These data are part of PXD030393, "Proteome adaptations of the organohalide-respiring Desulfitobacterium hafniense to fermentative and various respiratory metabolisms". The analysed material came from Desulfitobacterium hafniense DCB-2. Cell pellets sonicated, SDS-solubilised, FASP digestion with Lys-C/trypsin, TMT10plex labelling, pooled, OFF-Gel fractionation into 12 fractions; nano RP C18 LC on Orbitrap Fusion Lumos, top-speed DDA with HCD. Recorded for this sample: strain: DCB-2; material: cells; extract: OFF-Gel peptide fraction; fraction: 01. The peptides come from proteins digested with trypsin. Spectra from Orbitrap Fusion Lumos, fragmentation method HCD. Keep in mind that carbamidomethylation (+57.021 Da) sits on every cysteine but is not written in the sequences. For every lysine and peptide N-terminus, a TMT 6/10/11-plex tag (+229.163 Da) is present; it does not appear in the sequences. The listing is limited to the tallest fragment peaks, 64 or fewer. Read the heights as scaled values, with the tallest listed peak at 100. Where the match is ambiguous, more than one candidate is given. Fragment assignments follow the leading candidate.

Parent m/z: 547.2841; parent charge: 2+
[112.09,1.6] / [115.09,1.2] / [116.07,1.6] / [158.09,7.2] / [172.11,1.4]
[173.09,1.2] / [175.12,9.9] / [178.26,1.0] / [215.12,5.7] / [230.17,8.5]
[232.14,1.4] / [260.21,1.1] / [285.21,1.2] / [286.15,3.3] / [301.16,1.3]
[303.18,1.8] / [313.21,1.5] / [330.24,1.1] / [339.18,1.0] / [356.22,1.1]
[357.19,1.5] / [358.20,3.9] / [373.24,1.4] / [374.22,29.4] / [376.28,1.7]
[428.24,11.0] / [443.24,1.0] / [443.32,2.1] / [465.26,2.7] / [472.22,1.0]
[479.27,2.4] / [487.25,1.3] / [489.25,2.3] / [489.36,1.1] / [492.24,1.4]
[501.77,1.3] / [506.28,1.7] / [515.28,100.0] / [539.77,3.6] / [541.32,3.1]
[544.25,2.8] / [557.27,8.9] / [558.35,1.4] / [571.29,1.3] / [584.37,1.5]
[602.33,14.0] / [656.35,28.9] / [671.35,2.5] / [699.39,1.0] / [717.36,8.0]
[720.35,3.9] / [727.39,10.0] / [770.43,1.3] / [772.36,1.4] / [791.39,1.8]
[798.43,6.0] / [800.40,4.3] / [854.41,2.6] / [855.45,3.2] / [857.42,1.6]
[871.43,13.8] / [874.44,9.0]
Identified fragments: 175.12 y1; 232.14 y2; 303.18 y3; 374.22 y4; 489.25 y5; 602.33 y6; 717.36 y7; 492.24 b2; 720.35 b4; 791.39 b5; 158.09 y1-NH3; 215.12 y2-NH3; 286.15 y3-NH3; 357.19 y4-NH3; 472.22 y5-NH3; 428.24 b2-CH4SO; 541.32 b3-CH4SO; 656.35 b4-CH4SO; 727.39 b5-CH4SO; 798.43 b6-CH4SO; 855.45 b7-CH4SO; 515.28 precursor-CH4SO++; 112.09 imm R-NH3; 230.17 tag ion
Ranking:
1) M(+15.99)DIDAAGR - 99%
Formula: C41[13C]4H77N12[15N]O16S; Precursor error: +9.1 ppm; Explained intensity: 74%; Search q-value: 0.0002; From protein: Formate--tetrahydrofolate ligase 1 (fhs1, Q251P8); Location: 544-551; Taxon: Desulfitobacterium hafniense; Residues the ladder does not order: none